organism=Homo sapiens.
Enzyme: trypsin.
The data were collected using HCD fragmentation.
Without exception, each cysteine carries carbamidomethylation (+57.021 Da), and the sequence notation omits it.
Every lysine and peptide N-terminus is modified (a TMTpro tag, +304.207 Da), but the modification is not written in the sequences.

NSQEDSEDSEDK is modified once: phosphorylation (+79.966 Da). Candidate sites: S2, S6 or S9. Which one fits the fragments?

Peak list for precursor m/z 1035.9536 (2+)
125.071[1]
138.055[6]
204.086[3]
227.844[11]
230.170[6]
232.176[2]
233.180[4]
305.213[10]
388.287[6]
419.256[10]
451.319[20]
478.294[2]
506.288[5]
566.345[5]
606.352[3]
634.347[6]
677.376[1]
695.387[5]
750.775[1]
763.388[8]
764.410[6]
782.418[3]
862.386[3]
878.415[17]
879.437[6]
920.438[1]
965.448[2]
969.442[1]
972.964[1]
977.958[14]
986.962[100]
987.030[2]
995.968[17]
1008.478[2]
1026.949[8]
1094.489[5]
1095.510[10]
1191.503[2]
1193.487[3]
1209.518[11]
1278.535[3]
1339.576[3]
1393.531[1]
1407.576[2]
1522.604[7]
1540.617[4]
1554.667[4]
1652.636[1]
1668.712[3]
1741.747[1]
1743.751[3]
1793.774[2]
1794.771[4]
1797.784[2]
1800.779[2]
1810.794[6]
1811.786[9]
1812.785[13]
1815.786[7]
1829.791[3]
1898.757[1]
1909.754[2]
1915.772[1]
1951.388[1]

The peptide is NSQEDSEDS[Phospho]EDK; the site is S9. The evidence from y4 at 862.386, b7 at 1094.489 and b8 at 1209.518 fits S9 and not S6. On the basis of b4 at 763.388, b5 at 878.415 and b8 at 1209.518, the site that fits is S9, not S2.

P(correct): 99%
Matched peaks:
ion	m/z
whole tag	305.213
b1	419.256
y1	451.319
a2	478.294
b2	506.288
y2	566.345
a3	606.352
b3	634.347
y3-H2O	677.376
y3	695.387
b4	763.388
y4-H3PO4	764.410
y4	862.386
b5	878.415
y5-H3PO4	879.437
b6	965.448
precursor-H3PO4^2	986.962
y6-H3PO4	1008.478
precursor-H2O^2	1026.949
b7	1094.489
y7-H3PO4	1095.510
b8-H2O	1191.503
y7	1193.487
b8	1209.518
b9-H3PO4	1278.535
y9-H3PO4	1339.576
b10-H3PO4	1407.576
b11-H3PO4	1522.604
y11-H3PO4	1554.667
y11	1652.636